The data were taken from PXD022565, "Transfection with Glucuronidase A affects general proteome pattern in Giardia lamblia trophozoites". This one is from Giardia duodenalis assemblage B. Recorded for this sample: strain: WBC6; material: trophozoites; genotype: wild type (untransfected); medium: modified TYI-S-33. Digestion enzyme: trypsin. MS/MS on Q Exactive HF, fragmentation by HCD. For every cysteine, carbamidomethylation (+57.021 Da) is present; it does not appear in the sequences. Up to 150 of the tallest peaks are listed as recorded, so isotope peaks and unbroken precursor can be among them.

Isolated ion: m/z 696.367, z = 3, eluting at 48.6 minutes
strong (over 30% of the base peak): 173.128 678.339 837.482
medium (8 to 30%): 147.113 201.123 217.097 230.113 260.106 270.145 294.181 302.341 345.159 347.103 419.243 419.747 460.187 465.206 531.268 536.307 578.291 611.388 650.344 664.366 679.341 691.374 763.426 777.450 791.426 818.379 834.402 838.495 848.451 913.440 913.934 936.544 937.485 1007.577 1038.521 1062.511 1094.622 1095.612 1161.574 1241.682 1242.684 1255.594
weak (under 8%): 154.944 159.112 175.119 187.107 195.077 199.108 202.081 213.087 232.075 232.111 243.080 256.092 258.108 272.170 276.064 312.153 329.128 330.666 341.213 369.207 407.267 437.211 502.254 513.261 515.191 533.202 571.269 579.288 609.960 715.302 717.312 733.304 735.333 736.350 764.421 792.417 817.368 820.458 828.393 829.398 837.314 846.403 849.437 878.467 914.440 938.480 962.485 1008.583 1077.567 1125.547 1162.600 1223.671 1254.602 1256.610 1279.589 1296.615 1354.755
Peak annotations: y1 at 147.113, a2 at 173.128, b2 at 201.123, b3-H2O at 270.145, CAI internal at 345.159, DCA internal at 347.103, b4-H2O at 369.207, y7^2 at 419.243, y7^2+i at 419.747, DCAI internal at 460.187, PETH internal at 465.206, b5 at 502.254, PETHI internal at 578.291, y5 at 611.388, PETHII internal at 691.374, b7-H2O at 715.302, b7 at 733.304, y7-NH3 at 820.458, b8-H2O at 828.393, b8-H2O+i at 829.398, y7 at 837.482, b8 at 846.403, y8 at 936.544, y9 at 1007.577, y9+i at 1008.583, b10-H2O at 1062.511, y10 at 1094.622, y11-H2O at 1223.671, y11 at 1241.682, y11+i at 1242.684, y12 at 1354.755
Possible peptides: {"SLSVDCAIFSAVPETHIIK": "99%"}
Molecular formula: C93H151N23O29S
Calculated monoisotopic mass: 2086.0769 Da
Cleavages seen: 10 of 18
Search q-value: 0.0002
Order not fixed by the main ion series: S1-L2, S3-D5, C6-A7, P13-E14, T15-I18